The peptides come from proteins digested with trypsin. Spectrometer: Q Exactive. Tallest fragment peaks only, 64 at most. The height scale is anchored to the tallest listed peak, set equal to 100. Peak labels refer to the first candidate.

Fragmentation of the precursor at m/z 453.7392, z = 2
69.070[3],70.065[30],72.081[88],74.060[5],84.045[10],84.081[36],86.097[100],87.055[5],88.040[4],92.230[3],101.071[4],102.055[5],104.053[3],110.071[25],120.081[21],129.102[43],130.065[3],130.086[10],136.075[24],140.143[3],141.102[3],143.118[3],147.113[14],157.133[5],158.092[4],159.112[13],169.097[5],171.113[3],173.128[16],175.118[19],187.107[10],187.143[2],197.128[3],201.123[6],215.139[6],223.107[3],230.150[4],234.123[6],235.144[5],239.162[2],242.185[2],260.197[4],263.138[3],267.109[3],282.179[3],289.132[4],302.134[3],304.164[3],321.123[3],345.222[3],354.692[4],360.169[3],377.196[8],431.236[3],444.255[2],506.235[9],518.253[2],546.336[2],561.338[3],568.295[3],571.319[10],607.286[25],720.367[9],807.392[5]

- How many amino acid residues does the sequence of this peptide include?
  Length: 8 residues.

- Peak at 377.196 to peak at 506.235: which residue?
  The match is glutamate (E): gap 129.039, residue mass 129.043.

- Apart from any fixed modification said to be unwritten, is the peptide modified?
  No modifications to list.

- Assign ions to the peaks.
  175.118 = y1+, 377.196 = y3+, 506.235 = y4+, 607.286 = y5+, 720.367 = y6+, 807.392 = y7+, 187.107 = b2+, 158.092 = y1-NH3+, 289.132 = y2-NH3+, 360.169 = y3-NH3+, 169.097 = b2-H2O+, 282.179 = b3-H2O+, 159.112 = a2+, 173.128 = int(SI-CO), 187.143 = int(IT-CO), 197.128 = int(IT-H2O), 201.123 = int(SI), 215.139 = int(IT), 302.134 = int(TEA), 72.081 = immonium V, 74.060 = immonium T, 84.045 = immonium E-H2O, 86.097 = immonium L/I, 102.055 = immonium E, 104.053 = immonium M

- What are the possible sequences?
  VSITEAMR
ID confidence: 99%
Other candidates: none found